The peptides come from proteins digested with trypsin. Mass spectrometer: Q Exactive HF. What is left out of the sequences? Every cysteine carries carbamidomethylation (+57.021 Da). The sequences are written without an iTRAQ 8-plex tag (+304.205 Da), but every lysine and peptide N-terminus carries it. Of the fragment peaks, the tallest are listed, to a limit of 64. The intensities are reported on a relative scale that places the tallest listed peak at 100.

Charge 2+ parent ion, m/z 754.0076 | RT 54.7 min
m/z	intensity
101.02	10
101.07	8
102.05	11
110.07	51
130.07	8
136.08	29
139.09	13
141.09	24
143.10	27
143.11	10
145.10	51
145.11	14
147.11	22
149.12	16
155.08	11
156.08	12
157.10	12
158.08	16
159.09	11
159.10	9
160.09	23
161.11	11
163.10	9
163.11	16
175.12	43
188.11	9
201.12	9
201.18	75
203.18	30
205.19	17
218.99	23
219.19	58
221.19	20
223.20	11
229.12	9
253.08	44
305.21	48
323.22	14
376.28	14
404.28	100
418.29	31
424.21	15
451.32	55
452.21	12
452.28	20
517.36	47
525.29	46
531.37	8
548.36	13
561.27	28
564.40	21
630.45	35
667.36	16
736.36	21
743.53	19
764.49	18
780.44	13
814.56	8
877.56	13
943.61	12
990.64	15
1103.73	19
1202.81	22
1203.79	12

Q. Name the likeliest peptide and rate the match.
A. VILLAELK, very strong, 99%

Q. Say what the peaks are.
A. 102.05 E immonium, 305.21 cleaved tag, 376.28 a1, 404.28 b1, 451.32 y1, 517.36 b2, 564.40 y2, 630.45 b3, 743.53 b4, 814.56 b5, 877.56 y5, 943.61 b6, 990.64 y6, 1103.73 y7

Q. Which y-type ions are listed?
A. y1, y2, y5, y6 and y7.

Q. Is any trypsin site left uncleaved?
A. Missed cleavages: none.